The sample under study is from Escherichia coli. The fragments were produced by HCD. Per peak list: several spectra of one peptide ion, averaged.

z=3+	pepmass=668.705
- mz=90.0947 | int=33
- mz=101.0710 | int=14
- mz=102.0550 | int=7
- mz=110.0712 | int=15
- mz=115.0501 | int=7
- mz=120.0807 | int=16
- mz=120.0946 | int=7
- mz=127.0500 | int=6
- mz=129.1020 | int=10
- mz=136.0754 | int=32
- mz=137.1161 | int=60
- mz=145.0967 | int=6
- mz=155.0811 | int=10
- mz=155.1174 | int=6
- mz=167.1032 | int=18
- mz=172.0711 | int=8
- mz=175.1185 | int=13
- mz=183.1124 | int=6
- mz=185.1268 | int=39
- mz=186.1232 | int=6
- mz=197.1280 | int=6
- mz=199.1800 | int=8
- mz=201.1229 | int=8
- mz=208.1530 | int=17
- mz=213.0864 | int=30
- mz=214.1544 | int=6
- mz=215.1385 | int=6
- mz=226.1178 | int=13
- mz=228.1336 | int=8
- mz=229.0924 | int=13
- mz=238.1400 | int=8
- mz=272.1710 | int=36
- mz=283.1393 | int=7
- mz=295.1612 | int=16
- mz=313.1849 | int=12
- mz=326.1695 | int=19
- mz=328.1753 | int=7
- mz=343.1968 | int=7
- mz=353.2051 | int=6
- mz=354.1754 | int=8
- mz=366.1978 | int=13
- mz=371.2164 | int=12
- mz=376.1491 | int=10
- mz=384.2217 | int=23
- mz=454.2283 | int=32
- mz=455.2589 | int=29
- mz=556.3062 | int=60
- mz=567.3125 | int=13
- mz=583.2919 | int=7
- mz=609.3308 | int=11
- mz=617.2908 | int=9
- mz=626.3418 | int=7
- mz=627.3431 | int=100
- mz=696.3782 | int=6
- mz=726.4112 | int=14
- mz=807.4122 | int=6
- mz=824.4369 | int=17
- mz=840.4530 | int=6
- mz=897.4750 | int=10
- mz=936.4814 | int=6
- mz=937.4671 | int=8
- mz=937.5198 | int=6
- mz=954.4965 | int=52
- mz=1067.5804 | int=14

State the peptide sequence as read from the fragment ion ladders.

The 3+ precursor ion, m/z 668.705, has neutral mass 2003.093 Da.

y ions read from the C-terminal end; the starting point is water plus a proton (19.018):
y1 185.1268: +166.1090 = R(+10.01)
y 313.1849: +128.0581 = a gap that fits Q, or A + G (order open)
y 384.2217: +71.0368 = A
y 455.2589: +71.0372 = A
y 556.3062: +101.0473 = T
y 627.3431: +71.0369 = A
y 726.4112: +99.0681 = V
y 840.4530: +114.0418 = N
y 897.4750: +57.0220 = G
y 954.4965: +57.0215 = G
y 1067.5804: +113.0839 = L/I
Last y -> MH+ (whole peptide): 936.52 = a gap, left open

We read the b series from the N-terminus, starting from a proton (1.007):
b 208.1530: +207.1457 = a gap, left open
b 371.2164: +163.0634 = Y
b 583.2919: +212.0755 = a gap that fits D + P (order open)
b 696.3782: +113.0863 = L/I
b 824.4369: +128.0587 = Q
b 937.5198: +113.0829 = L/I

Partial sequence: (207.1457 Da)Y(212.0755 Da)LQLLGGNVATAA(128.0581 Da)R(+10). Leu and Ile weigh the same, so both are written L.

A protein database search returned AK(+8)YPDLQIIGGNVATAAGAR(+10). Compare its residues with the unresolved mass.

207.1457 Da is AK(+8), whose residues add up to 207.146.
212.0755 Da is PD, whose residues add up to 212.080.
128.0581 Da is GA, whose residues add up to 128.059.
Total: 2003.092 Da calculated, 2003.093 Da from the precursor.

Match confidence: near certain, 99%
Ion assignments:
101.07 → Q immonium
115.05 → int(GG)
136.08 → Y immonium
172.07 → int(GN)
185.13 → y1
208.15 → b2
213.09 → int(PD)
228.13 → y5^2+
229.09 → int(GGN)
313.18 → y3
326.17 → int(PDL)
343.20 → int(VATA)
353.21 → b3-H2O
371.22 → b3
376.15 → int(YPD)
384.22 → y4
454.23 → int(PDLQ)
455.26 → y5
556.31 → y6
567.31 → int(PDLQI)
583.29 → b5
609.33 → y7-H2O
627.34 → y7
696.38 → b6
726.41 → y8
807.41 → b7-NH3
824.44 → b7
840.45 → y9
897.48 → y10
936.48 → y11-H2O
937.47 → y11-NH3
937.52 → b8
954.50 → y11
1067.58 → y12